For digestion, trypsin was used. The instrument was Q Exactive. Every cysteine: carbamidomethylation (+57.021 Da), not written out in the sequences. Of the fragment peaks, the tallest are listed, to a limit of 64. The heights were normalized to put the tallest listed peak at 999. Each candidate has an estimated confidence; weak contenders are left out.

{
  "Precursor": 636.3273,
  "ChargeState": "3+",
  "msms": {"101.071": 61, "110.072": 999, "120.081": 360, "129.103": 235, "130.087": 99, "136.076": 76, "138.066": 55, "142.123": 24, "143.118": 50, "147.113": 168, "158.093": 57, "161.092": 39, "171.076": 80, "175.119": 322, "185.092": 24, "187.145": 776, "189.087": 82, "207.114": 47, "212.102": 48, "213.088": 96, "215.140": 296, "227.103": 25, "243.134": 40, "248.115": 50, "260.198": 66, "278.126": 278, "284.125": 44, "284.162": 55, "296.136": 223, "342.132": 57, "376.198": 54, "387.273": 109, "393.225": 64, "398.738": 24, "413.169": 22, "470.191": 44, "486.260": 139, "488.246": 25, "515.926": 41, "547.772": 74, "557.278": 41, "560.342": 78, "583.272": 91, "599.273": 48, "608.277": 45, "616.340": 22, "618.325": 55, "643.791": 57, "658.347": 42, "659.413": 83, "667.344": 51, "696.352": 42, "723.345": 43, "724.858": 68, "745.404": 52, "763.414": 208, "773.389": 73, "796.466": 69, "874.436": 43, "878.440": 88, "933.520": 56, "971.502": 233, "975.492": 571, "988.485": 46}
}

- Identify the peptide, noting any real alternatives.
  1. TIFPDAEEAHHVGTAALK (confidence 0.99)

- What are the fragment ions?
  110.072 Imm-H; 120.081 Imm-F; 129.103 y1-H2O; 130.087 y1-NH3; 147.113 y1; 185.092 PD-CO internal; 187.145 a2; 213.088 PD internal; 215.140 b2; 260.198 y2; 284.125 PDA internal; 398.738 y8(2+); 413.169 PDAE internal; 515.926 y15(3+); 560.342 y6; 658.347 y13-H2O(2+); 659.413 y7; 667.344 y13(2+); 724.858 y14(2+); 773.389 y15(2+); 796.466 y8; 933.520 y9